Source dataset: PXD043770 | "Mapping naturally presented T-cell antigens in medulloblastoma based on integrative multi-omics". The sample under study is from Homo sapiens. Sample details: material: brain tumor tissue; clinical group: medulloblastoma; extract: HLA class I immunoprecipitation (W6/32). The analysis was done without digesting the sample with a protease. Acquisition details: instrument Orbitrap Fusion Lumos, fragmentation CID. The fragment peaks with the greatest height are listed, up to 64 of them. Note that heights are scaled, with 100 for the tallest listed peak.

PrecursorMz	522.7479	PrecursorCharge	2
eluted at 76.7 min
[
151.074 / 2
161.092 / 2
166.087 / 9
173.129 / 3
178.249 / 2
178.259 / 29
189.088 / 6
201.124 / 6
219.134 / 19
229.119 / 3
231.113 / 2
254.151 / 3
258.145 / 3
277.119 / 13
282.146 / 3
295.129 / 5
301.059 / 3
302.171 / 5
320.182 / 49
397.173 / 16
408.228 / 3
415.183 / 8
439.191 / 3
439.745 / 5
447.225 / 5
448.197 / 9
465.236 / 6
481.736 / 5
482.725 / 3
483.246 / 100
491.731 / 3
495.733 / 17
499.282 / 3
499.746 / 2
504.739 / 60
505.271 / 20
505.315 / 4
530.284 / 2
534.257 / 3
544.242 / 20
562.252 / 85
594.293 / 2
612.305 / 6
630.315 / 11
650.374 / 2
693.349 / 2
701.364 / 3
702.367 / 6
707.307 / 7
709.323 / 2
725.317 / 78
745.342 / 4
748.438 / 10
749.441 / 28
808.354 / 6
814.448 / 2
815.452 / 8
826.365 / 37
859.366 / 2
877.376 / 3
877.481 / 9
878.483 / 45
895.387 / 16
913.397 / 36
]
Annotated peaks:
ion	m/z
y4	483.246
b5	562.252
b6	725.317
y3	320.182
b7	826.365
b8	913.397
b5-H2O	544.242
y2	219.134
b8-H2O	895.387
b4-H2O	397.173
y5	630.315
b4	415.183
b6-H2O	707.307
b7-H2O	808.354
y4-H2O	465.236
int(TS)	189.088
y2-H2O	201.124
y5-H2O	612.305
y3-H2O	302.171
y6	745.342
a5	534.257
b3-H2O	282.146
int(TS-CO)	161.092
Proposed sequence: EGIDFYTSI [confident, 99%]
Monoisotopic mass: 1043.4811 Da | Precursor mass error: +0.1 ppm | Cleavages seen: 6 of 8 | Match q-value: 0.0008 | Order not shown by the fragments: E1-I3
Likely also present: DLIGHIVEF (2+, m/z 521.78): y1 166.087, b2 229.119, y2 295.129, y6 701.364, b7 748.438, y7 814.448, b8 877.481